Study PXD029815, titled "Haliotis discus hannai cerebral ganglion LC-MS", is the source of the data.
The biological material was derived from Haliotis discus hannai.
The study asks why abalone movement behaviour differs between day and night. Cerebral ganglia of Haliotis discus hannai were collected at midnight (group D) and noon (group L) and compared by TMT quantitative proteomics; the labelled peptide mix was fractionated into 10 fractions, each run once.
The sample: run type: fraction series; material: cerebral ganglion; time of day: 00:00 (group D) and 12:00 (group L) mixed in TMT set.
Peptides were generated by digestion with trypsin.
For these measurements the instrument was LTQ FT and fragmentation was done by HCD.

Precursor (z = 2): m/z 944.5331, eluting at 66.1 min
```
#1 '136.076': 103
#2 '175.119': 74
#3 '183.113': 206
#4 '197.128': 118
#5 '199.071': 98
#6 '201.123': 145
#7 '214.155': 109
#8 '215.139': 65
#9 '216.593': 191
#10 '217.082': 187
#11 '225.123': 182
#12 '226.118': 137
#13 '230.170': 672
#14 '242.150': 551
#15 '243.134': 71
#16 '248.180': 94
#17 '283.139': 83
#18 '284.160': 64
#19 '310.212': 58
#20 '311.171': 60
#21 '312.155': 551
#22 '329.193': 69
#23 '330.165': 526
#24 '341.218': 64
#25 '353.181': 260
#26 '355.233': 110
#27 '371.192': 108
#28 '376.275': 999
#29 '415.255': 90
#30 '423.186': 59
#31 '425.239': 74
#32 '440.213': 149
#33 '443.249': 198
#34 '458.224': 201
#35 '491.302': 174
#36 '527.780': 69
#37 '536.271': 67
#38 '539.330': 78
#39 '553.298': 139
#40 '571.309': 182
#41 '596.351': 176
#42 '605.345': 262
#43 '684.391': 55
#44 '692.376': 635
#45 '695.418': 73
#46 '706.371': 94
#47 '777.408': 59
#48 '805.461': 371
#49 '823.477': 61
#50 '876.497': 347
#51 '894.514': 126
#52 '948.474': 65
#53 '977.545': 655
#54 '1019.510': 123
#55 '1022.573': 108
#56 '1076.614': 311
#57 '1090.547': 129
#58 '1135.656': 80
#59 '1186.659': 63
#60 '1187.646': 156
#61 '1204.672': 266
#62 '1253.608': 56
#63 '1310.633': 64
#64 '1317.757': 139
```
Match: LSELQIQVTALSNDK[TMT6plex], 99%
PTMs: a TMT 6/10/11-plex tag on K15
Chemical formula: C79[13C]4H143N20[15N]O28
Calculated monoisotopic mass: 1887.0516 Da
Error: +0.0 ppm
Bonds covered: 13 of 14
Source protein: Paramyosin (A0A286QYA2)
Protein positions: 636-650
Observed mass: 1887.052 Da
Fragment matches:
```
#1 '136.076': 103 [unassigned]
#2 '175.119': 74 [unassigned]
#3 '183.113': 206 [b_2-H2O]
#4 '197.128': 118 [unassigned]
#5 '199.071': 98 [int. SE-H2O]
#6 '201.123': 145 [b_2]
#7 '214.155': 109 [int. LQ-CO]
#8 '215.139': 65 [int. EL-CO]
#9 '216.593': 191 [unassigned]
#10 '217.082': 187 [int. SE]
#11 '225.123': 182 [int. EL-H2O]
#12 '226.118': 137 [unassigned]
#13 '230.170': 672 [intact tag]
#14 '242.150': 551 [int. LQ]
#15 '243.134': 71 [int. EL]
#16 '248.180': 94 [unassigned]
#17 '283.139': 83 [unassigned]
#18 '284.160': 64 [unassigned]
#19 '310.212': 58 [unassigned]
#20 '311.171': 60 [unassigned]
#21 '312.155': 551 [b_3-H2O]
#22 '329.193': 69 [unassigned]
#23 '330.165': 526 [b_3]
#24 '341.218': 64 [int. IQV]
#25 '353.181': 260 [int. ELQ-H2O]
#26 '355.233': 110 [int. LQI]
#27 '371.192': 108 [int. ELQ]
#28 '376.275': 999 [y_1]
#29 '415.255': 90 [a_4]
#30 '423.186': 59 [unassigned]
#31 '425.239': 74 [b_4-H2O]
#32 '440.213': 149 [unassigned]
#33 '443.249': 198 [b_4]
#34 '458.224': 201 [int. SELQ]
#35 '491.302': 174 [y_2]
#36 '527.780': 69 [unassigned]
#37 '536.271': 67 [unassigned]
#38 '539.330': 78 [unassigned]
#39 '553.298': 139 [b_5-H2O]
#40 '571.309': 182 [b_5]
#41 '596.351': 176 [unassigned]
#42 '605.345': 262 [y_3]
#43 '684.391': 55 [b_6]
#44 '692.376': 635 [y_4]
#45 '695.418': 73 [unassigned]
#46 '706.371': 94 [unassigned]
#47 '777.408': 59 [unassigned]
#48 '805.461': 371 [y_5]
#49 '823.477': 61 [unassigned]
#50 '876.497': 347 [y_6]
#51 '894.514': 126 [unassigned]
#52 '948.474': 65 [unassigned]
#53 '977.545': 655 [y_7]
#54 '1019.510': 123 [unassigned]
#55 '1022.573': 108 [unassigned]
#56 '1076.614': 311 [y_8]
#57 '1090.547': 129 [unassigned]
#58 '1135.656': 80 [unassigned]
#59 '1186.659': 63 [y_9-H2O]
#60 '1187.646': 156 [y_9-NH3]
#61 '1204.672': 266 [y_9]
#62 '1253.608': 56 [unassigned]
#63 '1310.633': 64 [unassigned]
#64 '1317.757': 139 [y_10]
```